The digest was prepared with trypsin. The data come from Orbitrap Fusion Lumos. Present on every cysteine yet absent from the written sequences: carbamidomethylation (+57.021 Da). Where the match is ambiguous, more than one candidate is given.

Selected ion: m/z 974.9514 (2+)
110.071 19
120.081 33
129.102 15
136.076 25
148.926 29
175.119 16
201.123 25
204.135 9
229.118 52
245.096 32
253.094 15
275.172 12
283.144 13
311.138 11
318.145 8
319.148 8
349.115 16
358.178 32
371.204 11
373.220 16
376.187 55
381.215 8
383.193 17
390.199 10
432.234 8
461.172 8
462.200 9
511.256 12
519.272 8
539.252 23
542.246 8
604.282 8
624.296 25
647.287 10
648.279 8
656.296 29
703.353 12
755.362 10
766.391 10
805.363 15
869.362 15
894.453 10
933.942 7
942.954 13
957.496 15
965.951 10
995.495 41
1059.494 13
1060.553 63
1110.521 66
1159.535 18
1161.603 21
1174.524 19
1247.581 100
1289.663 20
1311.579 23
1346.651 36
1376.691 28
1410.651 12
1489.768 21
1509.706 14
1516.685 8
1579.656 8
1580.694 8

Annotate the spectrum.
m/z 175.119: y1 +R
m/z 373.220: y3 +PT
m/z 1059.494: y8
m/z 1174.524: y9 +D
m/z 1311.579: y10 +H
m/z 656.296: y10++
m/z 1410.651: y11 +V
m/z 229.118: b2 +EV
m/z 376.187: b3 +F
m/z 539.252: b4 +Y
m/z 766.391: y6-CH4SO
m/z 894.453: y7-CH4SO
m/z 995.495: y8-CH4SO
m/z 1110.521: y9-CH4SO
m/z 1247.581: y10-CH4SO
m/z 624.296: y10-CH4SO++
m/z 647.287: y10-H2O++
m/z 1346.651: y11-CH4SO
m/z 1509.706: y12-CH4SO
m/z 358.178: b3-H2O
m/z 201.123: a2
m/z 511.256: a4
m/z 942.954: precursor-CH4SO++
m/z 965.951: precursor-H2O++
m/z 110.071: H immonium
m/z 120.081: F immonium
m/z 136.076: Y immonium

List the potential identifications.
EVFYVHDTQYFM(+15.99)PTR, 99%

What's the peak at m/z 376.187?
m/z 376.187 represents b3, namely the first 3 residues (EVF), charge 1+.

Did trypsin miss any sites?
None were missed.

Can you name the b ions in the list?
b2, b3 and b4.

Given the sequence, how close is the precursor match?
By calculation the m/z is 974.9485, which means an error of +2.9 ppm.